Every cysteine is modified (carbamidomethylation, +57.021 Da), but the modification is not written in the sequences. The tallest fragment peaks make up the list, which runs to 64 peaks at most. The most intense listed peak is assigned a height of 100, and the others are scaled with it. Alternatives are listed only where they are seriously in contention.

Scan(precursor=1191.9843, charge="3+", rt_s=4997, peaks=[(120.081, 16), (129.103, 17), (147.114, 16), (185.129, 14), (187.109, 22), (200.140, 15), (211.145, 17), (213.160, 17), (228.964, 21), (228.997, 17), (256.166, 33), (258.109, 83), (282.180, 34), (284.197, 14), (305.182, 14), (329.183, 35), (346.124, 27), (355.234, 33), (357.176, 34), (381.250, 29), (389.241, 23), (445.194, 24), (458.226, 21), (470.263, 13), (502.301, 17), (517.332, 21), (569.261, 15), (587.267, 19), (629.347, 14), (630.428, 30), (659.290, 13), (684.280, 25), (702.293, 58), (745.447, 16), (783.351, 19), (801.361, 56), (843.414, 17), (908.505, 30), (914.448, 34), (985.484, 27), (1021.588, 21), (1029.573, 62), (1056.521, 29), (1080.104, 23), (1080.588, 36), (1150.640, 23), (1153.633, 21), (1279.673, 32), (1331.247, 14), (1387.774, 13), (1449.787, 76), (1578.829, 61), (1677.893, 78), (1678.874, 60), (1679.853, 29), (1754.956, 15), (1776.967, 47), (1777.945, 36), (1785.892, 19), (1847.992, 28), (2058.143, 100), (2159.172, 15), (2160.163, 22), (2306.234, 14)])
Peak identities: immonium F = 120.081, y1-H2O = 129.103, y1 = 147.114, IA internal = 185.129, PL internal = 211.145, VI internal = 213.160, IAA internal = 256.166, b3 = 258.109, PLA internal = 282.180, VIA internal = 284.197, a4 = 329.183, TED internal = 346.124, VIAA internal = 355.234, b4 = 357.176, PLAV internal = 381.250, y3 = 389.241, DVTE internal = 445.194, b5 = 458.226, y8-H2O^2+ = 502.301, y4 = 517.332, b6-H2O = 569.261, b6 = 587.267, y5 = 630.428, b7-H2O = 684.280, b7 = 702.293, y6 = 745.447, b8-H2O = 783.351, b8 = 801.361, y7 = 908.505, b9 = 914.448, b10 = 985.484, y8 = 1021.588, y18^2+ = 1029.573, b11 = 1056.521, y19^2+ = 1080.104, y9 = 1150.640, y20^2+ = 1153.633, y10 = 1279.673, y12 = 1449.787, y13 = 1578.829, y14 = 1677.893, y15 = 1776.967, y16 = 1847.992, y18 = 2058.143, y19 = 2159.172, y19 13C = 2160.163, y20 = 2306.234
Ranked matches:
* AADVTEDVIAALVFTPLAVVEGIEELYDLKLEK	90%
Mods: none; Theoretical neutral mass: 3572.9117 Da; Share of listed intensity explained: 80%; Cleavages seen: 26 of 32; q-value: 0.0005; Measured neutral mass: 3572.931 Da

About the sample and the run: Sample details: organism: Metallosphaera javensis and Candidatus Micrarchaeota ARM-1; material: whole cells; treatment: co-culture with symbiont ARM-1. The peptides result from digestion with trypsin. Run on Orbitrap Exploris 480, fragmented with HCD.